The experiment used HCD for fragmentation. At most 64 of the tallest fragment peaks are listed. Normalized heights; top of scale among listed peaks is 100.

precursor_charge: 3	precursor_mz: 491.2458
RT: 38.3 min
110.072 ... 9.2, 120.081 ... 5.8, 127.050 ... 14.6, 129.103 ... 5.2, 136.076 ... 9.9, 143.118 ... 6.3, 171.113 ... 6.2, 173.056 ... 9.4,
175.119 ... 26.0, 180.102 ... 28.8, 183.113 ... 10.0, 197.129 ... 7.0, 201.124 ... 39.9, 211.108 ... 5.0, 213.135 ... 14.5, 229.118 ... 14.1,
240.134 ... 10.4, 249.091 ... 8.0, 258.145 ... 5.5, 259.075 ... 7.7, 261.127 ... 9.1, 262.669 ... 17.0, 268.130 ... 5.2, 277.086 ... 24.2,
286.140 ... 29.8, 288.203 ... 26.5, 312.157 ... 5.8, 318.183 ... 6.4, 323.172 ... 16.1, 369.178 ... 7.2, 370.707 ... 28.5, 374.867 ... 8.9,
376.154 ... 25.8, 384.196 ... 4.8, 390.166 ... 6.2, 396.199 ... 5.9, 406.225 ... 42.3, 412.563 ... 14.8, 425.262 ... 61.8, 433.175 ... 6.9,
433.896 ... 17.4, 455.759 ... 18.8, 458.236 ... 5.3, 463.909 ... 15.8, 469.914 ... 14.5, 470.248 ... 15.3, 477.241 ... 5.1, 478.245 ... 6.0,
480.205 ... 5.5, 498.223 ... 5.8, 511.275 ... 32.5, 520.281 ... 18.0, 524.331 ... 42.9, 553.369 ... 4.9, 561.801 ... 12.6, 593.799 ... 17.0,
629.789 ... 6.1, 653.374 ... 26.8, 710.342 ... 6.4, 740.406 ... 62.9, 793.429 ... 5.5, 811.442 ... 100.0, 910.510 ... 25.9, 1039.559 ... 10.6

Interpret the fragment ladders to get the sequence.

Precursor at m/z 491.2458 and 3+, hence neutral mass 1470.716 Da.

y ladder, starting at 19.018 for water plus a proton, read from the C-terminus:
y1 175.119: +156.101 = R
y2 288.203: +113.084 = L/I
y3 425.262: +137.059 = H
y4 524.331: +99.069 = V
y5 653.374: +129.043 = E
y6 740.406: +87.032 = S
y7 811.442: +71.036 = A
y8 910.510: +99.068 = V
y9 1039.559: +129.049 = E
The last y ion falls 432.16 short of MH+, which corresponds to an unresolved gap

The b series goes from the N-terminus, and its starting value is a proton (1.007):
b2 173.056: +172.049 = maybe D + G; order not shown
b3 286.140: +113.084 = L/I
b4 433.175: +147.035 = M(+15.99)

From these steps alone: <gap 172.049>LM[+15.9949]EVASEVHLR. L is written for L/I.

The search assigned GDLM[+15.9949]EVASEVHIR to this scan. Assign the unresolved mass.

Gap 172.049 -> GD (172.048)
Calculated mass 1470.714 Da; observed 1470.716 Da.

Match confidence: 99%
Fragment ions: imm(H) at 110.072, internal-VA-28 at 143.118, internal-VA at 171.113, b(2) at 173.056, y(1) at 175.119, internal-DL-28 at 201.124, y(3)^2+ at 213.135, internal-DL at 229.118, internal-M[+15.9949]E-28 at 249.091, a(3) at 258.145, internal-M[+15.9949]E-18 at 259.075, internal-LM[+15.9949] at 261.127, y(4)^2+ at 262.669, b(3)-18 at 268.130, internal-M[+15.9949]E at 277.086, b(3) at 286.140, y(2) at 288.203, y(5)-18^2+ at 318.183, b(4)-64 at 369.178, y(6)^2+ at 370.707, internal-DLM[+15.9949] at 376.154, y(10)^3+ at 396.199, y(7)^2+ at 406.225, y(3) at 425.262, b(4) at 433.175, y(11)^3+ at 433.896, y(8)^2+ at 455.759, precursor-64^3+ at 469.914, precursor-64^3+ M+1 at 470.248, b(5)-64 at 498.223, y(9)-18^2+ at 511.275, y(9)^2+ at 520.281, y(4) at 524.331, y(10)-64^2+ at 561.801, y(10)^2+ at 593.799, y(5) at 653.374, y(6) at 740.406, y(7)-18 at 793.429, y(7) at 811.442, y(8) at 910.510, y(9) at 1039.559